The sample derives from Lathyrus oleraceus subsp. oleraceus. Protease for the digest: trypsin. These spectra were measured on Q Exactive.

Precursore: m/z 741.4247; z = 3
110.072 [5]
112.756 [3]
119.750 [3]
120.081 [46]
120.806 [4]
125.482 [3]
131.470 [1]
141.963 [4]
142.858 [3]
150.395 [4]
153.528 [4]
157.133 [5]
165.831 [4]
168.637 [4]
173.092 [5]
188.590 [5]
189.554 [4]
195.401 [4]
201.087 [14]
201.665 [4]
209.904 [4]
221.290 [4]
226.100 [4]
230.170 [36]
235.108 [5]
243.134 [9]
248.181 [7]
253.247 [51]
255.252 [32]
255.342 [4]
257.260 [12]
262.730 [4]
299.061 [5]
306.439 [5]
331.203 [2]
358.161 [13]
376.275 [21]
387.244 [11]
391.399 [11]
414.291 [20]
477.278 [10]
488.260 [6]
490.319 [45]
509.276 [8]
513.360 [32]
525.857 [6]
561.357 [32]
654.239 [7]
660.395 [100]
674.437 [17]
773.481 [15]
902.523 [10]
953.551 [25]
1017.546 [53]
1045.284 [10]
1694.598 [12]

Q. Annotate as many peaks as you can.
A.
120.081 imm. F
173.092 AE-CO internal
201.087 AE internal
230.170 whole tag
243.134 LE internal
358.161 LED internal
376.275 y1
414.291 b2
490.319 y2
513.360 b3
561.357 y3
660.395 b4
674.437 y4
773.481 b5
902.523 b6
953.551 b7-CH4SO
1017.546 b7

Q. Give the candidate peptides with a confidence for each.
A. (tmt)-ALVM(ox)LEDFLAEALANK(tmt) - very high

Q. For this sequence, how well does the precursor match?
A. The calculated value is m/z 741.4217, and the resulting error is +4.0 ppm.

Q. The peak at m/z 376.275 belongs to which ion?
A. At m/z 376.275: y1, corresponding to the last residue (K), charge 1+.

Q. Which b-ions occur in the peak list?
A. b2, b3, b4, b5, b6 and b7.